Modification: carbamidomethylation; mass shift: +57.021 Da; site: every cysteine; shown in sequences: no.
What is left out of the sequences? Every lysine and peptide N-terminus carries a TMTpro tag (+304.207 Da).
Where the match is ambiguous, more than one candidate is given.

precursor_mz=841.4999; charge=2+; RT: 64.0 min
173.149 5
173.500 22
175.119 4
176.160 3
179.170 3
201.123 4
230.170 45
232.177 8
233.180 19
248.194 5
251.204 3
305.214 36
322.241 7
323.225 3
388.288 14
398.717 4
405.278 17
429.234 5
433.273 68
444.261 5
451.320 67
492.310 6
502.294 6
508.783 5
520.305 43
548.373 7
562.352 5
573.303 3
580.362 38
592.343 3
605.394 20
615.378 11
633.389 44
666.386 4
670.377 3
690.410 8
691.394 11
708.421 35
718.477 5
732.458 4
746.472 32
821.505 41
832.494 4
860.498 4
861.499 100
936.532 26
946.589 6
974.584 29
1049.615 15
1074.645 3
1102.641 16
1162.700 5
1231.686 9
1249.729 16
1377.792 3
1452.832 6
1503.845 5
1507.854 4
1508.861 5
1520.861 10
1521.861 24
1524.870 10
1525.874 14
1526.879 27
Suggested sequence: QSLIDLEQK
Estimated confidence: medium
Other contenders: none
Precursor neutral mass: 1680.985 Da
Fragment matches: y(1) at 451.320 | y(3) at 708.421 | y(4) at 821.505 | y(5) at 936.532 | y(6) at 1049.615 | y(7) at 1162.700 | y(8) at 1249.729 | b(1) at 433.273 | b(2) at 520.305 | b(3) at 633.389 | b(4) at 746.472 | b(5) at 861.499 | b(6) at 974.584 | b(8) at 1231.686 | y(2)-NH3 at 562.352 | y(3)-H2O at 690.410 | y(3)-NH3 at 691.394 | b(2)-H2O at 502.294 | b(3)-H2O at 615.378 | a(1) at 405.278 | a(2) at 492.310 | a(3) at 605.394 | a(4) at 718.477 | a(6) at 946.589 | prec-H2O^2 at 832.494 | int SL at 201.123 | int SLID at 429.234 | whole tag at 305.214

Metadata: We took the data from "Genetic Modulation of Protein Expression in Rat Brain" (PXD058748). The sample under study is from Rattus norvegicus. The sample: material: whole brain. The digesting enzyme was trypsin. Acquisition: HCD on Orbitrap Fusion.